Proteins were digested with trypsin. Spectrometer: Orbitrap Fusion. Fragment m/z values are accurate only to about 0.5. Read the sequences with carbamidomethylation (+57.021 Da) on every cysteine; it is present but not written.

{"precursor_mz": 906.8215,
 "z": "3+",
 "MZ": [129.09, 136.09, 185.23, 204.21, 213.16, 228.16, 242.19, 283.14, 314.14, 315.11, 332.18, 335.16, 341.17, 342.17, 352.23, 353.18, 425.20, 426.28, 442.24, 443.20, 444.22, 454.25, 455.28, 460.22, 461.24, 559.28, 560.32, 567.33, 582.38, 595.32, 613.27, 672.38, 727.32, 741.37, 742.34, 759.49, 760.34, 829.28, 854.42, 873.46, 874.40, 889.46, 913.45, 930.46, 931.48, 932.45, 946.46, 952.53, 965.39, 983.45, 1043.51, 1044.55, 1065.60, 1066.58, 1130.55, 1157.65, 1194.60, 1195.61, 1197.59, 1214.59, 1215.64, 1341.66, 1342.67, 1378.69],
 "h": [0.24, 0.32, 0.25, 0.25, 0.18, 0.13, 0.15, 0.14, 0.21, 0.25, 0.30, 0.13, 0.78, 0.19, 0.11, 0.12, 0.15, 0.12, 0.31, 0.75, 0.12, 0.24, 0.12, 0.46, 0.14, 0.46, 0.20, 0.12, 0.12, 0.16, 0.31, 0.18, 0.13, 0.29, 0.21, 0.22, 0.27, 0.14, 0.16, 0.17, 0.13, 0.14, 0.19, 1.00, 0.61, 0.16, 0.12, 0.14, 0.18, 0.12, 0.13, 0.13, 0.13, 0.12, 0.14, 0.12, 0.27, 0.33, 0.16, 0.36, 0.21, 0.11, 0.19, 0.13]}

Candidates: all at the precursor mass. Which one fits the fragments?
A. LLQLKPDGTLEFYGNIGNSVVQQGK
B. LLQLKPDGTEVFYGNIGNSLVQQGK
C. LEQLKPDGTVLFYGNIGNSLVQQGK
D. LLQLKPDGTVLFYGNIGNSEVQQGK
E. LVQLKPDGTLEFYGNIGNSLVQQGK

Selected: E, LVQLKPDGTLEFYGNIGNSLVQQGK. b and y ions with a match: 8 for A, 14 for B, 14 for C, 9 for D and 21 for E.

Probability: 99%
Peak identities: 129.09 -> y1-H2O | 136.09 -> imm(Y) | 185.23 -> a2 | 204.21 -> y2 | 213.16 -> b2 | 314.14 -> y3-H2O | 315.11 -> y3-NH3 | 332.18 -> y3 | 341.17 -> b3 | 442.24 -> y4-H2O | 443.20 -> y4-NH3 | 444.22 -> y4-NH3 13C | 454.25 -> b4 | 460.22 -> y4 | 461.24 -> y4 13C | 559.28 -> y5 | 560.32 -> y5 13C | 582.38 -> b5 | 672.38 -> y6 | 741.37 -> y7-H2O | 759.49 -> y7 | 873.46 -> y8 | 913.45 -> y9-NH3 | 930.46 -> y9 | 931.48 -> y9 13C | 952.53 -> b9 | 1043.51 -> y10 | 1065.60 -> b10 | 1130.55 -> b21²⁺ | 1157.65 -> y11 | 1194.60 -> b11 | 1197.59 -> y12-NH3 | 1214.59 -> y12 | 1215.64 -> y12 13C | 1341.66 -> b12